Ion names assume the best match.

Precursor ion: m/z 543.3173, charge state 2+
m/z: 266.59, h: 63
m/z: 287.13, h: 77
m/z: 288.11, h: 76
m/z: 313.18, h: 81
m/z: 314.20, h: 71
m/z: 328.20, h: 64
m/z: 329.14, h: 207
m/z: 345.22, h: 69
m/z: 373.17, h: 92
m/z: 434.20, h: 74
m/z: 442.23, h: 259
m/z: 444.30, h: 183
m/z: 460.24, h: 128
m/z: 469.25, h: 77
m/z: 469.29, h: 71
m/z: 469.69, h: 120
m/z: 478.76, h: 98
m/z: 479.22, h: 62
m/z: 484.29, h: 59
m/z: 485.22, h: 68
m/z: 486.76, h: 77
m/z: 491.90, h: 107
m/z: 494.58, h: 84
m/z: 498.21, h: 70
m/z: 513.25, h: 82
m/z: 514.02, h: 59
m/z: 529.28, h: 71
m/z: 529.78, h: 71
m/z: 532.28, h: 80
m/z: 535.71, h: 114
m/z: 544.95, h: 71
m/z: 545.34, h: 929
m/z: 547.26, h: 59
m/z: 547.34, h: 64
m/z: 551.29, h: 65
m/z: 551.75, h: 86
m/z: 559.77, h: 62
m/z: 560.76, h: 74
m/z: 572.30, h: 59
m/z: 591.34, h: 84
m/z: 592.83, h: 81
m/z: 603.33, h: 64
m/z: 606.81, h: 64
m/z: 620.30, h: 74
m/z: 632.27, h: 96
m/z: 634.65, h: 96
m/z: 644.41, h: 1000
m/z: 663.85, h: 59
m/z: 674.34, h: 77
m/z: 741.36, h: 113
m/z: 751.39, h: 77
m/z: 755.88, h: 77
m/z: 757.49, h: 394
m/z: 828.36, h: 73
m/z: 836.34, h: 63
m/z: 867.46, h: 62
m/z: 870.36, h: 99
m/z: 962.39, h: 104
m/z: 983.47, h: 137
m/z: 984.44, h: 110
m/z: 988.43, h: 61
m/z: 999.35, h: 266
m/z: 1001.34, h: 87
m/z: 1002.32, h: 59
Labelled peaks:
345.22 → y3
444.30 → y4
545.34 → y5
644.41 → y6
757.49 → y7
329.14 → b4
442.23 → b5
328.20 → y3-NH3
314.20 → y6-NH3^2
Matches:
#1 AGAEIVTVAVR (0.99)
Molecular formula: C47H84N14O15
Calculated mass: 1084.6241 Da
Measured neutral mass: 1084.620 Da

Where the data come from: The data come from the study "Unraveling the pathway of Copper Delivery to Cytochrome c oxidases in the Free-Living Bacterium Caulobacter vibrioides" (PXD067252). Derived from Caulobacter vibrioides NA1000. Sample conditions: strain: NA1000; material: whole cells. The digesting enzyme was trypsin. Spectrometer: timsTOF Pro.